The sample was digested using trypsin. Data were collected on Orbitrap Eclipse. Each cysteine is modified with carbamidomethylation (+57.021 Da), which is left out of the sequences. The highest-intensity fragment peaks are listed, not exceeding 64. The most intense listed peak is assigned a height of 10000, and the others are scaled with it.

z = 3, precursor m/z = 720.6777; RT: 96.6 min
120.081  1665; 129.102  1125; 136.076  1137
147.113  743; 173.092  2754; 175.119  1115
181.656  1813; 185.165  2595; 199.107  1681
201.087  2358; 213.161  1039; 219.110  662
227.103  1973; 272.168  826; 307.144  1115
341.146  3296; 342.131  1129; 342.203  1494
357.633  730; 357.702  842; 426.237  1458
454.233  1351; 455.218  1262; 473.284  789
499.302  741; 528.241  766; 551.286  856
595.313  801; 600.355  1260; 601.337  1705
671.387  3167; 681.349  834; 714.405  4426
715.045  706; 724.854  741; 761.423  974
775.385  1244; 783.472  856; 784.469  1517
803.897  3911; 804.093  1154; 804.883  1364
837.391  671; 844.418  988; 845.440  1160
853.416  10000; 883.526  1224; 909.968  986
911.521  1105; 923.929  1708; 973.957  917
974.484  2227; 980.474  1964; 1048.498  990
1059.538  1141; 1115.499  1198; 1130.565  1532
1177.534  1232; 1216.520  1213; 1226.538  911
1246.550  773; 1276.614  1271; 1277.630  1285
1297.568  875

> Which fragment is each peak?
y1+	147.113
y6+	714.405
y6++	357.702
y7+	845.440
y9+	1059.538
y10+	1130.565
y11+	1277.630
y16++	923.929
y17++	980.474
b2+	201.087
b11+	1216.520
y1-H2O+	129.102
b12-H2O+	1297.568
a2+	173.092
int. PED	342.131
int. DLI	342.203
immonium F	120.081

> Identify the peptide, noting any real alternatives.
AEIDTTDHFADVMPEDLIK - firm, 99%
Likely interfering peptide: VAAQELTGYDEVVLATGVAPR/3 at m/z 720.38, with y1+ 175.119, y5+ 499.302, y7+ 671.387, y8+ 784.469, b10+ 1048.498, b11+ 1177.534